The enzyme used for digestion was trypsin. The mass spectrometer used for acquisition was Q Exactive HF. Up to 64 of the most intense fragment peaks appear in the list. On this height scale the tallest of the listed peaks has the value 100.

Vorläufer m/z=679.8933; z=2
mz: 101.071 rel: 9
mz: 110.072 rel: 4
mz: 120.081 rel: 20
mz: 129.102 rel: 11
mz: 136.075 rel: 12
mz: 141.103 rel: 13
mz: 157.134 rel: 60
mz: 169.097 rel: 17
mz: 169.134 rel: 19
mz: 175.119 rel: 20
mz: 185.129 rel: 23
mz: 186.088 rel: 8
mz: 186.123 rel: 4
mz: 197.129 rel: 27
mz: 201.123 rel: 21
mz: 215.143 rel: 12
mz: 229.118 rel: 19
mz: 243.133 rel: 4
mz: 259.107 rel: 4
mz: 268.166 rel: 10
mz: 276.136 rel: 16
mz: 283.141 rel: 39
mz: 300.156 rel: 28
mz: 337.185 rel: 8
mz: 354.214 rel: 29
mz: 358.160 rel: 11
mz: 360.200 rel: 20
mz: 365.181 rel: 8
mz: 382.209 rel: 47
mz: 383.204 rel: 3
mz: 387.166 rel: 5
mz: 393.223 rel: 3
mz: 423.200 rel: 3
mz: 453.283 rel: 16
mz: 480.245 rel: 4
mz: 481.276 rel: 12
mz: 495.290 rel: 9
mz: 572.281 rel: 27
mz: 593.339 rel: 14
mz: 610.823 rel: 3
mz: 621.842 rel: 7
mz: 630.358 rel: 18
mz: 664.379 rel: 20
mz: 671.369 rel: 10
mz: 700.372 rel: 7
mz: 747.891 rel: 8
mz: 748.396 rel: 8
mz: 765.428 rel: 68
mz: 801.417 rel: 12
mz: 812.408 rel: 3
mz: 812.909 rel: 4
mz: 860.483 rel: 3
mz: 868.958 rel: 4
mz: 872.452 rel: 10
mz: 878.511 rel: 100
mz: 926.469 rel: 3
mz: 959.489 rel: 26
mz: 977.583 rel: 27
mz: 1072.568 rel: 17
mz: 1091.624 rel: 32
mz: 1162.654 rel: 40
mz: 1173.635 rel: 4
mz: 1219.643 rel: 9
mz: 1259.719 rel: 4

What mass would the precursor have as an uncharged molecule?
Neutral mass: 1357.772 Da; formula: (m/z − 1.00728) × 2.

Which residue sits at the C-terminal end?
R, arginine.

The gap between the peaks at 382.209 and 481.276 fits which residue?
A difference of 99.067 is observed; it matches valine (V), residue mass 99.068.

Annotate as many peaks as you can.
imm(F) = 120.081; internal PA-CO = 141.103; internal PA = 169.097; a2 = 169.134; y1 = 175.119; internal AN = 186.088; b2 = 197.129; internal SL = 201.123; b3 = 268.166; internal PAN = 283.141; a4 = 354.214; b4-NH3 = 365.181; b4 = 382.209; y3 = 393.223; a5 = 453.283; b5 = 481.276; internal PANVL = 495.290; y5 = 593.339; y12-NH3 2+ = 621.842; y12 2+ = 630.358; y6 = 664.379; y7-NH3 = 748.396; y7 = 765.428; y8 = 878.511; y9 = 977.583; y10 = 1091.624; y11 = 1162.654; y12 = 1259.719

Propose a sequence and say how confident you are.
VPANVLTASLFAR (confident, 99%)

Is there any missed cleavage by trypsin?
No missed sites.

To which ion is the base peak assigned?
The signal at m/z 878.511 is annotated y8: the last 8 residues (LTASLFAR), charge 1+.